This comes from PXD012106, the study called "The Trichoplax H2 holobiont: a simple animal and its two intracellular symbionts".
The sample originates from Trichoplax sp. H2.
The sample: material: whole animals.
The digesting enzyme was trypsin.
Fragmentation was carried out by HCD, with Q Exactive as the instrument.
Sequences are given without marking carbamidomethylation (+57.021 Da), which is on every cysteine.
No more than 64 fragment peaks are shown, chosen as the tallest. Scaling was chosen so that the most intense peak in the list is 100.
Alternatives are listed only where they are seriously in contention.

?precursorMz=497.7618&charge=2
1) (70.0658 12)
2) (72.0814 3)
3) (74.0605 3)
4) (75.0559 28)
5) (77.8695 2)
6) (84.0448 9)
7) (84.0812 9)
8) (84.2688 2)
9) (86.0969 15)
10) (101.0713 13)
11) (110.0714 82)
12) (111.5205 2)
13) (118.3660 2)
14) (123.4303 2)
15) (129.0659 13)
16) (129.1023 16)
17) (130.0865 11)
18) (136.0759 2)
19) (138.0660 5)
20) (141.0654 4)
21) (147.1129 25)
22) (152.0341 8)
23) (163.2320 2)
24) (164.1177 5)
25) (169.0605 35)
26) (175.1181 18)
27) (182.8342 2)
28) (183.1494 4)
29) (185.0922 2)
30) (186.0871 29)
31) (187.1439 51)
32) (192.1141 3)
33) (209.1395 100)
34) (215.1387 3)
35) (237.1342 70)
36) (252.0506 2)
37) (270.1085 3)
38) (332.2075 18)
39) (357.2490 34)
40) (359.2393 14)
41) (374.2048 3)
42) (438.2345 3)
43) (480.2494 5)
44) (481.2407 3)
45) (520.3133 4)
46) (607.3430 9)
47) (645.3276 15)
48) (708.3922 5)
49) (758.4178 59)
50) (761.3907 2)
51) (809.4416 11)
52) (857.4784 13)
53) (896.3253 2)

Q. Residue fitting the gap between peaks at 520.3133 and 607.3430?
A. It works out to 87.0297, which fits serine (S) (residue mass 87.0320).

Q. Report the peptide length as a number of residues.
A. Residue count: 9.

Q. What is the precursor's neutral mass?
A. Subtract 1.00728 from the m/z and multiply the result by 2: 993.509 Da.

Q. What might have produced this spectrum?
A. GQTTSYPIK [99%]

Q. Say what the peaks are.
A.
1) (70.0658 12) [P immonium]
2) (72.0814 3) [?]
3) (74.0605 3) [T immonium]
4) (75.0559 28) [?]
5) (77.8695 2) [?]
6) (84.0448 9) [Q-NH3 immonium]
7) (84.0812 9) [K-NH3 immonium]
8) (84.2688 2) [?]
9) (86.0969 15) [L/I immonium]
10) (101.0713 13) [Q immonium]
11) (110.0714 82) [?]
12) (111.5205 2) [?]
13) (118.3660 2) [?]
14) (123.4303 2) [?]
15) (129.0659 13) [?]
16) (129.1023 16) [y1-H2O]
17) (130.0865 11) [y1-NH3]
18) (136.0759 2) [Y immonium]
19) (138.0660 5) [?]
20) (141.0654 4) [?]
21) (147.1129 25) [y1]
22) (152.0341 8) [?]
23) (163.2320 2) [?]
24) (164.1177 5) [?]
25) (169.0605 35) [b2-NH3]
26) (175.1181 18) [?]
27) (182.8342 2) [?]
28) (183.1494 4) [?]
29) (185.0922 2) [?]
30) (186.0871 29) [b2]
31) (187.1439 51) [?]
32) (192.1141 3) [?]
33) (209.1395 100) [?]
34) (215.1387 3) [?]
35) (237.1342 70) [?]
36) (252.0506 2) [?]
37) (270.1085 3) [b3-NH3]
38) (332.2075 18) [?]
39) (357.2490 34) [y3]
40) (359.2393 14) [?]
41) (374.2048 3) [int YPI]
42) (438.2345 3) [?]
43) (480.2494 5) [?]
44) (481.2407 3) [?]
45) (520.3133 4) [y4]
46) (607.3430 9) [y5]
47) (645.3276 15) [?]
48) (708.3922 5) [y6]
49) (758.4178 59) [?]
50) (761.3907 2) [?]
51) (809.4416 11) [y7]
52) (857.4784 13) [?]
53) (896.3253 2) [?]
Probable second peptide in the scan: HVLGNDIAR, charge 2, m/z 497.78; its peaks: 175.1181: y1 | 237.1342: b2 | 359.2393: y3 | 645.3276: y6 | 758.4178: y7 | 857.4784: y8